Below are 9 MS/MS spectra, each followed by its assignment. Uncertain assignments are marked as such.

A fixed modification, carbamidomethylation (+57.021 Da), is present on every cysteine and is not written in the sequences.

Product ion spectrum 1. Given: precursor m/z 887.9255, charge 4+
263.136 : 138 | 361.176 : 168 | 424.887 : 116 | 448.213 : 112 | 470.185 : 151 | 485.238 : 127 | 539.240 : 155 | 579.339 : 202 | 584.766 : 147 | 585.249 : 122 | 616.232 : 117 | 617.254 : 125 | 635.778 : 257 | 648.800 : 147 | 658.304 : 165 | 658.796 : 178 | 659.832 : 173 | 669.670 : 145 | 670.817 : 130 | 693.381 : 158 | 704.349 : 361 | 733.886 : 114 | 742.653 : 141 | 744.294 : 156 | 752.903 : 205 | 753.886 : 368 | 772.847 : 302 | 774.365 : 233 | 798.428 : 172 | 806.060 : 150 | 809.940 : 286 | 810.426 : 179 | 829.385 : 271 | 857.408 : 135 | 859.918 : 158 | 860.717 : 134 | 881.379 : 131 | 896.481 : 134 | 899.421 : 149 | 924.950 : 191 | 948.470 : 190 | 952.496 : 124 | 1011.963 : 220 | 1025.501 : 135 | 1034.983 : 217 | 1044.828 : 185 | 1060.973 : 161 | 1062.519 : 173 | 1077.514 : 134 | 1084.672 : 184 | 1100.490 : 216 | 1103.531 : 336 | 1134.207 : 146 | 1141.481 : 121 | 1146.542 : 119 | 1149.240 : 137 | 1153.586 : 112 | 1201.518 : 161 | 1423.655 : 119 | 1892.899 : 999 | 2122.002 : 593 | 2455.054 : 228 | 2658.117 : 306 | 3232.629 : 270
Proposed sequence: no confident match

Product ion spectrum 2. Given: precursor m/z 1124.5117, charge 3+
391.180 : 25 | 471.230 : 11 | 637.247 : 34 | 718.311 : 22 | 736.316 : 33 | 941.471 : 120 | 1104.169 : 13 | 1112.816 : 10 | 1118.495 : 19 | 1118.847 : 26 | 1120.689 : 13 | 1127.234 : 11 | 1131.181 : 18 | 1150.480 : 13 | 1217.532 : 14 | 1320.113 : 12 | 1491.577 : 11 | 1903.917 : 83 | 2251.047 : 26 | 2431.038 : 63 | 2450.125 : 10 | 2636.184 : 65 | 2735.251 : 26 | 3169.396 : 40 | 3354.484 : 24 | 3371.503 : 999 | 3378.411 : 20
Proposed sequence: TTSTMDVSTDSEDVPQLSGQSEIPSAEDLPGR + a sodium ion in place of a proton (+21.982 Da) (site open)
Match confidence: 0.40
Close rivals: none close
Marked peaks: 941.471 (y9); 2636.184 (y25); 2735.251 (y26); 3169.396 (y30); 391.180 (b4); 637.247 (b6); 736.316 (b7); 1491.577 (b14); 2431.038 (b23); 718.311 (b7-18); 1118.495 (parent-18^3); 3371.503 (parent)

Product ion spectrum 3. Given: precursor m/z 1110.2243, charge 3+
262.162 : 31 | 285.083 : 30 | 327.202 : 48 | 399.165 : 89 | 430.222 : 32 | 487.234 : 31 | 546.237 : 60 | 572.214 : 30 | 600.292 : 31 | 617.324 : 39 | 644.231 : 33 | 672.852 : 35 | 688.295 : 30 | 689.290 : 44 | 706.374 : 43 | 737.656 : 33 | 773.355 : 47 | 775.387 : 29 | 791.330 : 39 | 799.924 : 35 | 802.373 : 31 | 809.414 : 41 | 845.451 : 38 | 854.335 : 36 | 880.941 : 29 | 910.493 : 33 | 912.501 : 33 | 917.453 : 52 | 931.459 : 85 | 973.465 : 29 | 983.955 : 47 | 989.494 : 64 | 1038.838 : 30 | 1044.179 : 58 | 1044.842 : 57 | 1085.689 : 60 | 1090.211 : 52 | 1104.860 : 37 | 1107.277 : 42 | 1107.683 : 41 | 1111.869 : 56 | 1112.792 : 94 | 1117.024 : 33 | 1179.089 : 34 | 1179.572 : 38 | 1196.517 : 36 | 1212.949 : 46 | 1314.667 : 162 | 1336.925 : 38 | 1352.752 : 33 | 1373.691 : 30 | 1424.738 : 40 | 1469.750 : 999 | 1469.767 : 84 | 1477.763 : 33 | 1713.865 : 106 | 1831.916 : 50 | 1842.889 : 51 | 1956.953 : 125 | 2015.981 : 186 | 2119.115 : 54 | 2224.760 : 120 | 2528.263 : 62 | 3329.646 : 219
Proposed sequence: VVQCSDLGLDKVPWDFPPDTTLLDLQNN[Deamidated]K
Match confidence: 0.30
Close rivals: VVQCSDLGLDKVPWDFPPDTTLLDLQN[Deamidated]NK (prob. 0.20); VVQCSDLGLDKVPWDFPPDTTLLDLQ[Deamidated]NNK (prob. 0.10)
Marked peaks (top candidate): 617.324 (y5); 845.451 (y7); 1469.750 (y13); 1179.089 (y20^2); 1044.179 (y27^3); 327.202 (b3); 487.234 (b4); 689.290 (b6); 802.373 (b7); 1314.667 (b12); 706.374 (b13^2); 1956.953 (b17); 600.292 (y5-17); 1713.865 (y15-18); 1842.889 (b16-17); 399.165 (int PWD); 546.237 (int PWDF)

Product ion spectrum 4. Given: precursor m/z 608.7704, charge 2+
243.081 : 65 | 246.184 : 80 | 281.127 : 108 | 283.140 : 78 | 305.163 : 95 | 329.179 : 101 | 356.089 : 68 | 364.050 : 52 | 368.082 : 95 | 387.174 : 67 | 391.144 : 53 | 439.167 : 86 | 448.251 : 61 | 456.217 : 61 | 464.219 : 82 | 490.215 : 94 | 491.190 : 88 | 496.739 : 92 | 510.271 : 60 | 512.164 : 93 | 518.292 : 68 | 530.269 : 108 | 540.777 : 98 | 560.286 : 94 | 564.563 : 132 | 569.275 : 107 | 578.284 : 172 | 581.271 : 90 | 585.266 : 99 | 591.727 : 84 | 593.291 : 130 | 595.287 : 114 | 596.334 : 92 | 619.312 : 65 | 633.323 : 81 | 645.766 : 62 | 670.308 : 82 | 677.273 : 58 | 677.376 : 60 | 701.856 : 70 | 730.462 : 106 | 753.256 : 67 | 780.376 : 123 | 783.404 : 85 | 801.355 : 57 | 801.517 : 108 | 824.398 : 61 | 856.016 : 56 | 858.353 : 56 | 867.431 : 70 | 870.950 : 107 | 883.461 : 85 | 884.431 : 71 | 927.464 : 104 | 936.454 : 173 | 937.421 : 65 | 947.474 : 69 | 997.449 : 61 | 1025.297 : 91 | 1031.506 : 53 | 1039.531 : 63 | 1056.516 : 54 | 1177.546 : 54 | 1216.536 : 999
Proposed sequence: CEFFN[Deamidated]AGGSVK
Match confidence: 0.80
Close rivals: none close
Marked peaks: 246.184 (y2); 518.292 (y6); 633.323 (y7); 780.376 (y8); 927.464 (y9); 1056.516 (y10); 753.256 (b6-17); 1216.536 (parent)

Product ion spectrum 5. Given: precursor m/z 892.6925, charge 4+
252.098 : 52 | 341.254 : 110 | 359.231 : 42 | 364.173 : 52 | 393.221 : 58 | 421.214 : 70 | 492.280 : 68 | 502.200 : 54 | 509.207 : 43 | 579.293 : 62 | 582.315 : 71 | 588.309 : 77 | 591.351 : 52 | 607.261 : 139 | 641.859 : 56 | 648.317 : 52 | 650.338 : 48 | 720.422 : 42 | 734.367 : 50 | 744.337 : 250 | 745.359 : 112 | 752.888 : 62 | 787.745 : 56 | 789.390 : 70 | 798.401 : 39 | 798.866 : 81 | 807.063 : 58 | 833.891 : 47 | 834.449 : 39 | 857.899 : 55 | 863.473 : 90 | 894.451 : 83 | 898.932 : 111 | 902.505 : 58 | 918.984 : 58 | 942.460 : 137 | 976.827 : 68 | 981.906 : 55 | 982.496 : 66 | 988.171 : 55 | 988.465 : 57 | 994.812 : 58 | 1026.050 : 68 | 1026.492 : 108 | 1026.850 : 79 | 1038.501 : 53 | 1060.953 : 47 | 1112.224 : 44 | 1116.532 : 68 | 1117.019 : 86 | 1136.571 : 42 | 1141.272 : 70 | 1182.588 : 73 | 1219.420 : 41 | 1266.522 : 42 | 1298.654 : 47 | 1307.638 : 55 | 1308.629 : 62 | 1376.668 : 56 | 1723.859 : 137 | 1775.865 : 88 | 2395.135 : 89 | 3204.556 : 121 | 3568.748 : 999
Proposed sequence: FSQMLHPIFEEASDVIKEEYPDKN[Deamidated]QVVFAR
Match confidence: 0.50
Close rivals: FSQMLHPIFEEASDVIKEEYPDKNQ[Deamidated]VVFAR (prob. 0.30)
Marked peaks (top candidate): 393.221 (y3); 591.351 (y5); 834.449 (y7); 798.401 (y13^2); 1723.859 (y14); 918.984 (y15^2); 1307.638 (y22^2); 744.337 (b6); 579.293 (y10-17^2); 789.390 (y13-18^2); 1298.654 (y22-18^2); 364.173 (b6-17^2); 857.899 (b15-17^2)

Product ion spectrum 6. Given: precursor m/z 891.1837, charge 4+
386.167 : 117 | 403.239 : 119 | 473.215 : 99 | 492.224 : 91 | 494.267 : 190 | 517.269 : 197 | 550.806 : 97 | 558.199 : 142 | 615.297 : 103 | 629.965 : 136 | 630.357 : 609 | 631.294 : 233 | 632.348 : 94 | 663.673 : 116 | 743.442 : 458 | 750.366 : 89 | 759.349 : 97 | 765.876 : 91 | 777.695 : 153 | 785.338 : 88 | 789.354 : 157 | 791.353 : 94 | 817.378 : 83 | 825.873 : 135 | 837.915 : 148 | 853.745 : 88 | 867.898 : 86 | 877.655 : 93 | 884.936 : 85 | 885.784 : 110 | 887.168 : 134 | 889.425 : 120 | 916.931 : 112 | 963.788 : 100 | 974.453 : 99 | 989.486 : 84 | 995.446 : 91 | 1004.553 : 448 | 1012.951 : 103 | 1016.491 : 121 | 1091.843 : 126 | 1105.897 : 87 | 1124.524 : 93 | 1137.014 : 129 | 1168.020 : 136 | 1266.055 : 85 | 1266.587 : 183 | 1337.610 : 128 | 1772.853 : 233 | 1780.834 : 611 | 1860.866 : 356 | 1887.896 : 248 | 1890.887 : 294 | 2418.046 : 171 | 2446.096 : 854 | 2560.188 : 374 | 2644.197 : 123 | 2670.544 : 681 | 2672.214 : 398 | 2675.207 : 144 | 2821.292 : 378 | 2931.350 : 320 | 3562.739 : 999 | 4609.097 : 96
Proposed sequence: no confident match

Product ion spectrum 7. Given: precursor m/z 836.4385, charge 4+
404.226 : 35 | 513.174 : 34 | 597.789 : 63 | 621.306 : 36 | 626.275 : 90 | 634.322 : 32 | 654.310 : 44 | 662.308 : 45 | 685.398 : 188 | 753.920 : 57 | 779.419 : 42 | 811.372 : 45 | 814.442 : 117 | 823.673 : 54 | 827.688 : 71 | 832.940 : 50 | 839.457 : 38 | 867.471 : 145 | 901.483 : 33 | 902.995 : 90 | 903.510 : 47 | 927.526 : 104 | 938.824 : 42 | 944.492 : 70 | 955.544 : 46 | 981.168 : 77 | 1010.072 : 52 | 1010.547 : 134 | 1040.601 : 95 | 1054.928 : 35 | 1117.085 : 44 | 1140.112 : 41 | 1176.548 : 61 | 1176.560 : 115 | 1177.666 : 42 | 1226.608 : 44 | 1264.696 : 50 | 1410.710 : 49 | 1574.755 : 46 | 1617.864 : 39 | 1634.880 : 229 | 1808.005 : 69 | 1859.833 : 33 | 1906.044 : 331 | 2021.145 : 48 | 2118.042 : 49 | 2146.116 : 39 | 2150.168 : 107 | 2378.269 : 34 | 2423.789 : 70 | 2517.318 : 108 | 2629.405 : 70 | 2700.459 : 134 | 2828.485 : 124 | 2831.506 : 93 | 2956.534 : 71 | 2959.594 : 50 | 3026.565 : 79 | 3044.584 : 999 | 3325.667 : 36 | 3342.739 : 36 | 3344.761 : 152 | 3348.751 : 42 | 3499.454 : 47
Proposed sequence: EGISQEALHTQ[Ammonia-loss]M[Oxidation]LTAVQEISHLIEPLASAAR
Match confidence: 0.25
Close rivals: none close
Marked peaks: 404.226 (y4); 685.398 (y7); 814.442 (y8); 927.526 (y9); 1040.601 (y10); 1177.666 (y11); 1264.696 (y12); 753.920 (y14^2); 1634.880 (y15); 867.471 (y16^2); 902.995 (y17^2); 1906.044 (y18); 1010.072 (y19^2); 2378.269 (y22); 2828.485 (y26); 2956.534 (y27); 3026.565 (b28); 1617.864 (y15-17); 626.275 (b6-18); 811.372 (b8-17)

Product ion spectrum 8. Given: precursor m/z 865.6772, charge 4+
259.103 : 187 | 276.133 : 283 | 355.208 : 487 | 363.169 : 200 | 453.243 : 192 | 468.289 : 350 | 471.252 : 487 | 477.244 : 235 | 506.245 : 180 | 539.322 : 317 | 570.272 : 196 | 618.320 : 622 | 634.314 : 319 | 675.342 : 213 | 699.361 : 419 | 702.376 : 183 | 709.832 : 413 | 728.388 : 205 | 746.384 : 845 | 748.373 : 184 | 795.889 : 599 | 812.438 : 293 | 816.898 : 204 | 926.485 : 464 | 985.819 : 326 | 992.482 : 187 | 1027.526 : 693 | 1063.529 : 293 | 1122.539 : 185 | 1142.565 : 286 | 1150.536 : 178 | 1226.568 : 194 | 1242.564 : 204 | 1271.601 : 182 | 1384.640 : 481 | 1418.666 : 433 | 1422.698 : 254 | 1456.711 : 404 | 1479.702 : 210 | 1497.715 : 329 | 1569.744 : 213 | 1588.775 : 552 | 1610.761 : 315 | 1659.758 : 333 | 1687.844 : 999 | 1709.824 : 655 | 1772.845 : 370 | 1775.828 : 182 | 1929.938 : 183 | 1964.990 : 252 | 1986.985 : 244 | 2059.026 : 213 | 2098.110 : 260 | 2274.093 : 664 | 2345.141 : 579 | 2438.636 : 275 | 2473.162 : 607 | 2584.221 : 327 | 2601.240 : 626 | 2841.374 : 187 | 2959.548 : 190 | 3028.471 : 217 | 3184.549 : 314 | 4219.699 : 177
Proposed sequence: FQSAAIGALQEASEAYLVGLFEDTNLCAIHAK, carrying a sodium ion in place of a proton (+21.982 Da) at an undetermined site
Match confidence: 0.90
Close rivals: none close
Marked peaks: 355.208 (y3); 468.289 (y4); 539.322 (y5); 699.361 (y6); 812.438 (y7); 926.485 (y8); 1027.526 (y9); 1142.565 (y10); 1271.601 (y11); 1418.666 (y12); 709.832 (y12^2); 1588.775 (y14); 1687.844 (y15); 2473.162 (y22); 2601.240 (y23); 985.819 (y27^3); 3184.549 (y30); 276.133 (b2); 363.169 (b3); 618.320 (b6); 675.342 (b7); 746.384 (b8); 1659.758 (b16); 1772.845 (b17); 2584.221 (y23-17); 1384.640 (y25-17^2); 259.103 (b2-17)

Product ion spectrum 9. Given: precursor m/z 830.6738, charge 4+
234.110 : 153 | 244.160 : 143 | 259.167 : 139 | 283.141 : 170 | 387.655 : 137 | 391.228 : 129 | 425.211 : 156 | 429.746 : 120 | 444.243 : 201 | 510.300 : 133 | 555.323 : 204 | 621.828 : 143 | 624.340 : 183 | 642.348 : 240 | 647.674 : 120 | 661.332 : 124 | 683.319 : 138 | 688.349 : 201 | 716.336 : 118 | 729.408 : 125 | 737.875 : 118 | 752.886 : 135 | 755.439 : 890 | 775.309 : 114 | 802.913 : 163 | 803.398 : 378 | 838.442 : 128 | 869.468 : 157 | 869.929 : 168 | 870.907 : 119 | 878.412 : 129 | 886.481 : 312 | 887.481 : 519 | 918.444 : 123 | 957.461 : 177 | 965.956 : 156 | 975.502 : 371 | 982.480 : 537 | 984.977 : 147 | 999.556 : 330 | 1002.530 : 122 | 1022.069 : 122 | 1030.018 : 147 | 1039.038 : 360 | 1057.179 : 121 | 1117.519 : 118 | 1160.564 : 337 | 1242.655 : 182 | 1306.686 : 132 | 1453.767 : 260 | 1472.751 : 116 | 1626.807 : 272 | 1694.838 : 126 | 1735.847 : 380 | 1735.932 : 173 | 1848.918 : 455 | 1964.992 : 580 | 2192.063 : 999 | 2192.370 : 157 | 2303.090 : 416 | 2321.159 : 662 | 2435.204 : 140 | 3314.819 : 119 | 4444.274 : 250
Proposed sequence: AKQNLSIMIQDLDIMMLTFHHFGKDFPK picked at isotope +1
Match confidence: 0.99
Close rivals: none close
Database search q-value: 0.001
Marked peaks: 391.228 (y3); 838.442 (y7); 975.502 (y8); 802.913 (y13^2); 1735.847 (y14); 1848.918 (y15); 982.480 (y16^2); 1039.038 (y17^2); 2192.063 (y18); 1160.564 (y19^2); 555.323 (b5); 642.348 (b6); 755.439 (b7); 886.481 (b8); 999.556 (b9); 1242.655 (b11); 621.828 (b11^2); 1030.018 (y17-18^2); 2303.090 (y19-17); 425.211 (b4-17); 624.340 (b6-18); 887.481 (b8 isotope)

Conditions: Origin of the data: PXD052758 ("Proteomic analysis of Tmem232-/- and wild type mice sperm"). The sample was obtained from Mus musculus. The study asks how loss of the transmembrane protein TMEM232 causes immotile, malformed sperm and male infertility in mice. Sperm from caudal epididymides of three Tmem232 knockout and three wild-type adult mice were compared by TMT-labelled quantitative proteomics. Protein digestion was performed with trypsin. The data come from timsTOF Pro. Fragment m/z values are singly charged equivalents where a charge could be assigned, and as recorded otherwise.